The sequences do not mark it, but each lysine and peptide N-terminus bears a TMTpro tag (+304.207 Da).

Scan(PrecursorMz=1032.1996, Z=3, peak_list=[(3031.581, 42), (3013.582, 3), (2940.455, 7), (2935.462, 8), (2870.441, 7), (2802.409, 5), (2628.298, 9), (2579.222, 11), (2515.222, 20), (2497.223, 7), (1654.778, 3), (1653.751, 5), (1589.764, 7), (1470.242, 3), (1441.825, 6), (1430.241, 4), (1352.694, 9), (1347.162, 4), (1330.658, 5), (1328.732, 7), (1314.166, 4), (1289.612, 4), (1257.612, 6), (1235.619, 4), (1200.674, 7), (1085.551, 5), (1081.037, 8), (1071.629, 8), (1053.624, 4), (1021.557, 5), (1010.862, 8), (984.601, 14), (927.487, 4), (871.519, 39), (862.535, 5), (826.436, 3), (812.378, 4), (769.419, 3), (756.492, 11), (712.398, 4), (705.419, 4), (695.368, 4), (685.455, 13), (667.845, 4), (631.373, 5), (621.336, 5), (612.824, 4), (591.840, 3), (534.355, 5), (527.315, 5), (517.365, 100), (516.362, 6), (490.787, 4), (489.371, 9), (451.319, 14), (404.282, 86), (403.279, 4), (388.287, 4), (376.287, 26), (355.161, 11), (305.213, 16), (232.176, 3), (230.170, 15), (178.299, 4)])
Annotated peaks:
| m/z | ion |
|---|---|
| 517.365 | b2 |
| 404.282 | b1 |
| 871.519 | b6 |
| 376.287 | a1 |
| 305.213 | tag ion |
| 451.319 | y1 |
| 984.601 | b7 |
| 685.455 | b4 |
| 355.161 | internal PAAD |
| 756.492 | b5 |
| 489.371 | a2 |
| 1071.629 | b8 |
| 1010.862 | parent-CH4SO(3+) |
| 1589.764 | y14-CH4SO |
| 1328.732 | b10 |
| 2497.223 | b23 |
| 1200.674 | b9 |
| 1257.612 | y23-CH4SO(2+) |
| 1441.825 | b11 |
| 1330.658 | y11-CH4SO |
| 1085.551 | y8 |
| 1021.557 | y8-CH4SO |
| 534.355 | y2-CH4SO |
| 1653.751 | y14 |
| 1053.624 | b8-H2O |
| 712.398 | y3 |
| 927.487 | y6 |
| 705.419 | y4-CH4SO |
| 695.368 | y3-NH3 |
| 1289.612 | y23(2+) |
| 769.419 | y4 |
Assignment: VIPAADLSEQISTAGTEASGTGNM[Oxidation]K, carrying a sodium ion in place of a proton (+21.982 Da) at an undetermined site
Confidence in the match: fairly confident
Neutral mass: 3093.577 Da

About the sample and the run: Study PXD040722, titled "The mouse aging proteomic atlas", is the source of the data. The sample was sourced from Mus musculus. Sample conditions: strain: C57BL/6J; genotype: wild type; mixed in run: ages 6, 15, 24 and 30 months. enzyme=trypsin. Instrument | Orbitrap Fusion Lumos.